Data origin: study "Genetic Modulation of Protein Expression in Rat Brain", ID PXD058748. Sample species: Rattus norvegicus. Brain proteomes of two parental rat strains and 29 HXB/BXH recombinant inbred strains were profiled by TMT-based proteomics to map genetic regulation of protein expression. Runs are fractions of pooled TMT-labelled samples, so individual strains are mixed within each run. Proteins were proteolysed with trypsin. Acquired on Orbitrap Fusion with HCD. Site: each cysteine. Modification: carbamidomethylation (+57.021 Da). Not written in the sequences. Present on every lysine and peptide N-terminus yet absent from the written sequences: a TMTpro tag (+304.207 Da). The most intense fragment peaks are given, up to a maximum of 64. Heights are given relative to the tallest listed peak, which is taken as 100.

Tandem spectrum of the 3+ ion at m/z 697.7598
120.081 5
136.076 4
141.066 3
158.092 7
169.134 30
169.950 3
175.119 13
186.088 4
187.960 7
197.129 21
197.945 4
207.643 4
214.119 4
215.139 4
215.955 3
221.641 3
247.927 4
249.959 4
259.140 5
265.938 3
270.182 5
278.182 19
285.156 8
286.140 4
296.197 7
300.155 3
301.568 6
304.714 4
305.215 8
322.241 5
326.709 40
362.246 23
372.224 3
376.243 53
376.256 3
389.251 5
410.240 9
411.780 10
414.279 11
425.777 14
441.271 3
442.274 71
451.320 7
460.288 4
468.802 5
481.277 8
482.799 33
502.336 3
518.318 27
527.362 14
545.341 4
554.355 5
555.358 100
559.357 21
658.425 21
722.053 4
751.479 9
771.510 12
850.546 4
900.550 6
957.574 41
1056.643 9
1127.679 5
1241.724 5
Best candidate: HLPVVNAVGEIVGIITR
Match probability: 99%
Modifications: only the fixed ones
Elemental formula: C89[13C]7H164N24[15N]2O25
Theoretical neutral mass: 2090.2536 Da
Precursor error: +1.9 ppm
Share of listed intensity explained: 84%
Backbone bonds with an ion: 15 of 16
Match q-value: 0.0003
Protein's organism: Rattus norvegicus
Observed mass: 2090.258 Da
Assigned peaks: 555.358 (b2), 442.274 (b1), 376.243 (b4²⁺), 957.574 (y9), 326.709 (b3²⁺), 482.799 (b6²⁺), 169.134 (int PV-CO), 518.318 (b7²⁺), 559.357 (y5), 197.129 (int PV), 658.425 (y6), 278.182 (b2²⁺), 527.362 (a2), 425.777 (b5²⁺), 175.119 (y1), 771.510 (y7), 414.279 (a1), 751.479 (b4), 410.240 (int PVVN), 1056.643 (y10), 305.215 (cleaved tag), 481.277 (int PVVNA), 285.156 (int VNA), 296.197 (int PVV), 158.092 (y1-NH3), 900.550 (y8), 389.251 (y3), 1241.724 (y12), 259.140 (y2-NH3), 270.182 (int IVG), 1127.679 (y11), 214.119 (int VN), 186.088 (int NA), 215.139 (int IT), 286.140 (int VGE), 850.546 (b5), 221.641 (b1²⁺), 300.155 (int GEI), 372.224 (y3-NH3), 502.336 (y4)